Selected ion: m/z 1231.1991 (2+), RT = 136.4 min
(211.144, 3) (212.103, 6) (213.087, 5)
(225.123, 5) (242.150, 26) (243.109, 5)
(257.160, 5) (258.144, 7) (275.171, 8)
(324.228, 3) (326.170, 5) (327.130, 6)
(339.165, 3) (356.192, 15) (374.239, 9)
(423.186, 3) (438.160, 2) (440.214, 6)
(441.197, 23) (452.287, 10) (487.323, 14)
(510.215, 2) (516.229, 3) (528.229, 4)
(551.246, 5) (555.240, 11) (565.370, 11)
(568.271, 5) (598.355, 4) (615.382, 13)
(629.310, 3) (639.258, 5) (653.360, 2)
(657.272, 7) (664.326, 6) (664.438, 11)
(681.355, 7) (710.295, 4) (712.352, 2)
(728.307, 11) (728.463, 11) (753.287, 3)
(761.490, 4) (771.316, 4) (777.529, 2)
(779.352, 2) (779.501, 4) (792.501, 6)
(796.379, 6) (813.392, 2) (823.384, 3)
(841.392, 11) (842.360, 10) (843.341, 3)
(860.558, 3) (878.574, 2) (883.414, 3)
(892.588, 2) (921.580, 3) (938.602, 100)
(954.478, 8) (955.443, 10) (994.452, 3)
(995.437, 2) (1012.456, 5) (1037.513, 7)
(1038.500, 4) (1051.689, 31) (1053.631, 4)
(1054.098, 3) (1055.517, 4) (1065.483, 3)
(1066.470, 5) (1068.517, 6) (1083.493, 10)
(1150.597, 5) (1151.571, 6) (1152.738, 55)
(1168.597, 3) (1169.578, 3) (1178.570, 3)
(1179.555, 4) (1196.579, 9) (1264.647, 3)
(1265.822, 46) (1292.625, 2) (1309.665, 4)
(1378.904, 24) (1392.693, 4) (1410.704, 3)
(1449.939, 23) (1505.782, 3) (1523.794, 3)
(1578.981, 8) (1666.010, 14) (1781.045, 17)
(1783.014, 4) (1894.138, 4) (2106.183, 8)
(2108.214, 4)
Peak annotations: 275.17 (y2+), 374.24 (y3+), 487.32 (y4+), 615.38 (y5+), 728.46 (y6+), 938.60 (y8+), 1051.69 (y9+), 1152.74 (y10+), 1265.82 (y11+), 1378.90 (y12+), 1449.94 (y13+), 1578.98 (y14+), 1666.01 (y15+), 1781.05 (y16+), 1894.14 (y17+), 242.15 (b2+), 356.19 (b3+), 568.27 (b5+), 681.36 (b6+), 796.38 (b7+), 883.41 (b8+), 1012.46 (b9+), 1083.49 (b10+), 1196.58 (b11+), 1309.67 (b12+), 1410.70 (b13+), 1523.79 (b14+), 257.16 (y2-H2O+), 258.14 (y2-NH3+), 598.36 (y5-NH3+), 921.58 (y8-NH3+), 225.12 (b2-NH3+), 339.17 (b3-NH3+), 551.25 (b5-NH3+), 664.33 (b6-NH3+), 779.35 (b7-NH3+), 994.45 (b9-H2O+), 995.44 (b9-NH3+), 1065.48 (b10-H2O+), 1066.47 (b10-NH3+), 1178.57 (b11-H2O+), 1179.56 (b11-NH3+), 1292.63 (b12-NH3+), 1392.69 (b13-H2O+), 1505.78 (b14-H2O+), 653.36 (a6+), 211.14 (int LP), 212.10 (int NP), 213.09 (int PD), 243.11 (int QN), 324.23 (int LPL), 326.17 (int PDL), 327.13 (int NPD), 440.21 (int NPDL), 441.20 (int PDLD), 452.29 (int PLLQ), 528.23 (int PDLDS), 565.37 (int PLLQL), 657.27 (int PDLDSE), 664.44 (int PLLQLV)
Best hit: LQNPDLDSEALLTLPLLQLVQK [secure, 99%]
Mods: none
Formula: C111H189N27O35
Monoisotopic mass: 2460.3839 Da
Share of listed intensity explained: 77%
Bonds covered: 17 of 21
Protein: Fatty-acid amide hydrolase 1 (Faah, P97612)
Protein positions: 64-85
Organism: Rattus norvegicus
Residues whose order the peaks leave open: L1-Q2, P4-D5, P15-L16, Q21-K22

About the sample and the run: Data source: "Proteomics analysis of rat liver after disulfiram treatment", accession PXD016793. The sample was taken from Rattus norvegicus. Sample details: strain: Sprague-Dawley; material: liver; treatment: disulfiram; dose: 100 mg/kg body weight; medium: standard diet; time: 12 weeks. Proteins were proteolysed with trypsin. Data were collected with HCD fragmentation on Q Exactive.